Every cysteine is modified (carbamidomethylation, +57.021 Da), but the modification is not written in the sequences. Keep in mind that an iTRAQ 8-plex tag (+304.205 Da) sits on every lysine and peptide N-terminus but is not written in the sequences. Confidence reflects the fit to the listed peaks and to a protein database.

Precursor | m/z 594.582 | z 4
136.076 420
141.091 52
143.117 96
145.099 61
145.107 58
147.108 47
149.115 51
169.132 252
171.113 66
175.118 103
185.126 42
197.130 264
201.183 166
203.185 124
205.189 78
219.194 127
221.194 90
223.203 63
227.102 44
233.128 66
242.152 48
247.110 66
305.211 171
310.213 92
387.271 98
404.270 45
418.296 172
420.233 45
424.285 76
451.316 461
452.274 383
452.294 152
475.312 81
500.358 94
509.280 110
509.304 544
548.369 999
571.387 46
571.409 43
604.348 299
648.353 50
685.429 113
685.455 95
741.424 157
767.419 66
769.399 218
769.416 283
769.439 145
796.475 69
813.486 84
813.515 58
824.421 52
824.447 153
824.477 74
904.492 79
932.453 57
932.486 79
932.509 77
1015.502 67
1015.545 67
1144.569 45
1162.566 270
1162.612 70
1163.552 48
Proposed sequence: FGPYYTEPVIAGLDPK (prob. 0.90)
Modifications: only the fixed ones
Formula: C99[13C]14H171N23[15N]2O30
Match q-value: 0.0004
Protein: Proteasome subunit beta (PSMB3, A0ABI7YQX7)
Protein positions: 100-115
Organism: Felis catus
Annotation: 548.369 -> y2, 509.304 -> b2, 451.316 -> y1, 136.076 -> imm. Y, 769.416 -> b4, 1162.566 -> b7, 305.211 -> cleaved tag, 741.424 -> a4, 143.117 -> internal-GL-CO, 310.213 -> internal-PVI, 932.486 -> b5, 424.285 -> a1, 171.113 -> internal-GL, 227.102 -> internal-EP, 185.126 -> internal-IA

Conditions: Sample origin: Felis catus. Protease: trypsin. Source instrument: TripleTOF 5600.